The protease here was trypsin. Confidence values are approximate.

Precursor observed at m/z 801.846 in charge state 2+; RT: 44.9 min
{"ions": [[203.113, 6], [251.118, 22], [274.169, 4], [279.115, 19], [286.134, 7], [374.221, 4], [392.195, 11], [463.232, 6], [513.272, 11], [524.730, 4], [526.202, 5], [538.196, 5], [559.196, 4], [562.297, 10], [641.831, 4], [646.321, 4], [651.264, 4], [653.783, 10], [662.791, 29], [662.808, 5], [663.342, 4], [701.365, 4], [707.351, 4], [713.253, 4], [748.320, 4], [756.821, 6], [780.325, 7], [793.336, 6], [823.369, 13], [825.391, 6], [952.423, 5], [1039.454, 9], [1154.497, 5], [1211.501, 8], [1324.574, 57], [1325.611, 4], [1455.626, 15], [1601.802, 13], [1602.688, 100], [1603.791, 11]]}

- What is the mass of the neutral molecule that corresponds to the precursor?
  1601.677 Da, the result of (m/z minus 1.00728) times 2.

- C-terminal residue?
  K, that is, lysine.

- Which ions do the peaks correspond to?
  y5 (463.23), y6 (562.30), y7 (663.34), y8 (823.37), y9 (952.42), y10 (1039.45), y11 (1154.50), y12 (1211.50), y13 (1324.57), y13^2+ (662.79), y14 (1455.63), b2 (279.12), b3 (392.20), b7 (780.33), y7-NH3 (646.32), y13-H2O^2+ (653.78), a2 (251.12), precursor-NH3^2+ (793.34), precursor (1602.69)

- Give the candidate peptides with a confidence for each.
  FMLGDSEC(cam)TVGGMAK
Reliability: high, 99%

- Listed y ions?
  y5, y6, y7, y8, y9, y10, y11, y12, y13 and y14.